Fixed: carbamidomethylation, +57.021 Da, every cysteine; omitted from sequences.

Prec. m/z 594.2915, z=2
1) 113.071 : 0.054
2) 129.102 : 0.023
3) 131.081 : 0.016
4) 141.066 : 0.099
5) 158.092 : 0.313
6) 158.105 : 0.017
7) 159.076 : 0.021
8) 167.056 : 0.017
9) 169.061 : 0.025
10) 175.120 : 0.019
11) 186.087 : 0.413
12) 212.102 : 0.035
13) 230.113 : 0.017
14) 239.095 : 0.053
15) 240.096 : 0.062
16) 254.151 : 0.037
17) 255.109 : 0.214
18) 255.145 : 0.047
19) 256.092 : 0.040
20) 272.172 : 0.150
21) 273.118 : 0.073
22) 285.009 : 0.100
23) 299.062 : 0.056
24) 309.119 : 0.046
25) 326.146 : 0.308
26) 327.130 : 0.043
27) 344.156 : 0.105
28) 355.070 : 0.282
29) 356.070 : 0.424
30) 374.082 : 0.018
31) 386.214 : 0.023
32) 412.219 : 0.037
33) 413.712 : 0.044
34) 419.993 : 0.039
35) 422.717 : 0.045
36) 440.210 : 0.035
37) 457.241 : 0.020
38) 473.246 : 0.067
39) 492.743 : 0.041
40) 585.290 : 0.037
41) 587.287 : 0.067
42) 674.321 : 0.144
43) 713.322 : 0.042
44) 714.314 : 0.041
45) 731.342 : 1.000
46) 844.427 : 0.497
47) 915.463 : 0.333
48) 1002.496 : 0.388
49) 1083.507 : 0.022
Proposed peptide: NASALGSNSNPR
Confidence in the match: 99%
Molecular formula: C46H78N18O19
Monoisotopic mass: 1186.5691 Da
Precursor error: -0.5 ppm
Matched intensity: 78%
Backbone bonds with an ion: 10 of 11
Source protein: RNA recognition motif domain-containing protein (BN1205_015220, B9PGV5)
Taxon: Toxoplasma gondii
Residues the ladder does not order: N1-A2
Assigned peaks: 131.081 = int AS-CO, 141.066 = int AS-H2O, 158.092 = a2, 159.076 = int AS, 169.061 = b2-NH3, 175.120 = y1, 186.087 = b2, 212.102 = int NP, 230.113 = int ASA, 255.109 = b3-H2O, 255.145 = y2-NH3, 256.092 = b3-NH3, 272.172 = y2, 273.118 = b3, 326.146 = b4-H2O, 327.130 = b4-NH3, 344.156 = b4, 386.214 = y3, 413.712 = y8-H2O 2+, 422.717 = y8 2+, 440.210 = b5-NH3, 457.241 = b5, 473.246 = y4, 492.743 = y10-H2O 2+, 585.290 = precursor-H2O 2+, 587.287 = y5, 674.321 = y6, 714.314 = y7-NH3, 731.342 = y7, 844.427 = y8, 915.463 = y9, 1002.496 = y10

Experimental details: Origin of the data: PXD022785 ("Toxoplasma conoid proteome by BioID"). Derived from Toxoplasma gondii RH. Sample details: strain: RH Δku80 TATi; material: tachyzoites; treatment: biotin; dose: 150 µM; time: 24 h; medium: ED1 medium in human foreskin fibroblasts; extract: streptavidin pulldown. Digested with trypsin. The instrument in this experiment was Q Exactive.